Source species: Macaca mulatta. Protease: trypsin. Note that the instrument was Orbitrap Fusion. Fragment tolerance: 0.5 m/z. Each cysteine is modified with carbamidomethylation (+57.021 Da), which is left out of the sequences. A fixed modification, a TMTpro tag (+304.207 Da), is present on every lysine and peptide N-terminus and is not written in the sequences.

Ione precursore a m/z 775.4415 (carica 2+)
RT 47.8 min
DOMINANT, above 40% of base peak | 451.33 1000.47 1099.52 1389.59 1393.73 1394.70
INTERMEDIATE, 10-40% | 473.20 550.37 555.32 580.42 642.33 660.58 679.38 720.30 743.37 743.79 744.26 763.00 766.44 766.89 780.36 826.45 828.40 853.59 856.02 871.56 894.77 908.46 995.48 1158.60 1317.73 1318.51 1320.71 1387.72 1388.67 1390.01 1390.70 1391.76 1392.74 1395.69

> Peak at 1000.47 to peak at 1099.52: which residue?
The step is 99.05; valine (V) has residue mass 99.07 and matches it.

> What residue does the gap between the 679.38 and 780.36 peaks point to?
That is a gap of 100.98, so it matches threonine (T) (residue mass 101.05).

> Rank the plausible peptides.
#1 SYSQTEVK, probability 0.99

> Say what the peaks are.
y1 (451.33); y2 (550.37); y3 (679.38); y4 (780.36); y5 (908.46); y6 (995.48); y7 (1158.60); b2 (555.32); b3 (642.33); b5 (871.56); b6 (1000.47); b7 (1099.52); precursor-H2O^2 (766.44)

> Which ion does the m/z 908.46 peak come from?
That's y5 at m/z 908.46, in other words the last 5 residues (QTEVK), charge 1+.

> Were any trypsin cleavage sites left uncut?
The peptide contains none.

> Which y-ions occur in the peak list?
y1, y2, y3, y4, y5, y6 and y7.

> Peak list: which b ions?
b2, b3, b5, b6 and b7.